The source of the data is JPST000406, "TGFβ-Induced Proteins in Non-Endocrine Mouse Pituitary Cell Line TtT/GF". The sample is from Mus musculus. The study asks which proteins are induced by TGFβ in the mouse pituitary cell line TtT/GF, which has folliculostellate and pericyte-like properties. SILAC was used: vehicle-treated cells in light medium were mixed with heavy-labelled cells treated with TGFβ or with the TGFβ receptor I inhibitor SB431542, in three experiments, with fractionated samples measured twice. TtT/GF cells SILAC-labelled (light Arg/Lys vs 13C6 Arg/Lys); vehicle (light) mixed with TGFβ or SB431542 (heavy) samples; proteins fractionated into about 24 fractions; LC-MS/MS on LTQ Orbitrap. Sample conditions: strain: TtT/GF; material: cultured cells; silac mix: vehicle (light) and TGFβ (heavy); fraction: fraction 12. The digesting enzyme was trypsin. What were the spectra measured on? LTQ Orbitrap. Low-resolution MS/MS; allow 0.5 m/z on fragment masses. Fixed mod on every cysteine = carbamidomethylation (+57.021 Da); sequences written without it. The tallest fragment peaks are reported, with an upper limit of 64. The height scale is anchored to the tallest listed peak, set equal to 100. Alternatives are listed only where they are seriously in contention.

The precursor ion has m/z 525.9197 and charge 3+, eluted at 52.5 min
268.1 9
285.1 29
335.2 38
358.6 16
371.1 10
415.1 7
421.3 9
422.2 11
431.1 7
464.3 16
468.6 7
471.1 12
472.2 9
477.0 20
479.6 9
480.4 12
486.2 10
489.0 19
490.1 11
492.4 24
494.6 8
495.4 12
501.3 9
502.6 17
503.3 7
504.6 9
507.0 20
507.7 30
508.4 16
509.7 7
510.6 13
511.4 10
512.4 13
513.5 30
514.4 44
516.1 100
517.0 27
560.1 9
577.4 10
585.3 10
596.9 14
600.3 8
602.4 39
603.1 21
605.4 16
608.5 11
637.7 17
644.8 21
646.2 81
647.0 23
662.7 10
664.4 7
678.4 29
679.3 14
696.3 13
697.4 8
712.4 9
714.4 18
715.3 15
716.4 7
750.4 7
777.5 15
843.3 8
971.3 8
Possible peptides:
1) FHWEQDQIAHMK[+6.0201] | secure
Modified residues: a heavy SILAC label on K12
Elemental formula: C65[13C]6H100N20O19S
Precursor mass error: -1.5 ppm
Protein's organism: Mus musculus
Fragment ions: 285.1 b2 | 421.3 y3 | 422.2 b6++ | 486.2 b7++ | 489.0 y8++ | 492.4 y4 | 600.3 b4 | 605.4 y5 | 646.2 y10++ | 712.4 b11++ | 843.3 b6 | 971.3 b7